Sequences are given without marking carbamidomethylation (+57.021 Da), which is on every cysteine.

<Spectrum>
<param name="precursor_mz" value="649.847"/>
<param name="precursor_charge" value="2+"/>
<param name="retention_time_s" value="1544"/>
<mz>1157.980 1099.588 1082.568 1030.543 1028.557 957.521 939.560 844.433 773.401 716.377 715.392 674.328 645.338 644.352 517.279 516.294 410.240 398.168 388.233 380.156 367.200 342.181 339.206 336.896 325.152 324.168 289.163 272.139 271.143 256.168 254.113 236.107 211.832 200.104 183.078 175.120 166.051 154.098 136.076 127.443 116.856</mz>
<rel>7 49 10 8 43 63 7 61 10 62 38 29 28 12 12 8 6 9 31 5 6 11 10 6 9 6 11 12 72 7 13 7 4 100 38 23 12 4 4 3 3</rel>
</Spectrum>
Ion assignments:
175.120	y1 +R
289.163	y2 +N
388.233	y3 +V
517.279	y4 +Q[Deamidated]
645.338	y5 +Q
716.377	y6 +A
844.433	y7 +Q
957.521	y8 +L
1028.557	y9 +A
1099.588	y10 +A
200.104	b2 +AQ
271.143	b3 +A
342.181	b4 +A
272.139	y2-NH3
1082.568	y10-NH3
183.078	b2-NH3
254.113	b3-NH3
324.168	b4-H2O
325.152	b4-NH3
256.168	internal-AAL
Top hit: AQAALQAQQ[Deamidated]VNR - tentative / AQAALQAQ[Deamidated]QVNR - speculative / AQAALQ[Deamidated]AQQVNR - speculative
Protein match: Transcription initiation factor TFIID subunit 6 (TAF6, P49848)
Protein's organism: Homo sapiens

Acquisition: The biological material was derived from Homo sapiens. The proteins were cleaved with trypsin. Tandem mass spectra were obtained by HCD.